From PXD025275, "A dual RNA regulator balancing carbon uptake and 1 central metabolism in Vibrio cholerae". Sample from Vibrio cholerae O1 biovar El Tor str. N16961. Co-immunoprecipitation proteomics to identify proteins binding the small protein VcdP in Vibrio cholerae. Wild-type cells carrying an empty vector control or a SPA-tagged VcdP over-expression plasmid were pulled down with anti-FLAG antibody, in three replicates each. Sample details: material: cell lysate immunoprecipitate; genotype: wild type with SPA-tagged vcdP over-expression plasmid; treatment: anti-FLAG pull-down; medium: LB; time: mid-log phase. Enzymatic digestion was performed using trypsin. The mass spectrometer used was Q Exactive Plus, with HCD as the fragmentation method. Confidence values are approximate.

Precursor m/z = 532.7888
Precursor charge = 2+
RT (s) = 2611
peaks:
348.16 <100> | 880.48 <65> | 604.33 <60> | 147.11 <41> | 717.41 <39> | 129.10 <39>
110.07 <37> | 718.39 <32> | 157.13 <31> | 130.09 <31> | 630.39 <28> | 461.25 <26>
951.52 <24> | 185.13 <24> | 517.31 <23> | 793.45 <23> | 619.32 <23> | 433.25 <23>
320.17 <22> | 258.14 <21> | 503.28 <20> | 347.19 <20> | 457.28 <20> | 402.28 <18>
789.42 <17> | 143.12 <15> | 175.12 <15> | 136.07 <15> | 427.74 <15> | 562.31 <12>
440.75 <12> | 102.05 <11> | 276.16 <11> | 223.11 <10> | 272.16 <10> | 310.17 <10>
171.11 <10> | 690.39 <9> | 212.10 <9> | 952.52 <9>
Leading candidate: [Gln->pyro-Glu]-QVHITGVAEK 99%
Chemical formula: C47H77N13O15
Calculated monoisotopic mass: 1063.5662 Da
Precursor error: -3.0 ppm
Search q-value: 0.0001
Species: Vibrio cholerae
Neutral mass: 1063.563 Da
Stretches of unproven order: Q1-V2
Fragment ions:
102.05  E immonium
110.07  H immonium
129.10  y1-H2O
130.09  y1-NH3
143.12  internal-VA-CO
147.11  y1
171.11  internal-VA
258.14  y2-H2O
272.16  internal-ITG
276.16  y2
320.17  a3
347.19  y3
348.16  b3
427.74  y8^2
433.25  a4
461.25  b4
503.28  y5
604.33  y6
619.32  b6
717.41  y7
789.42  b8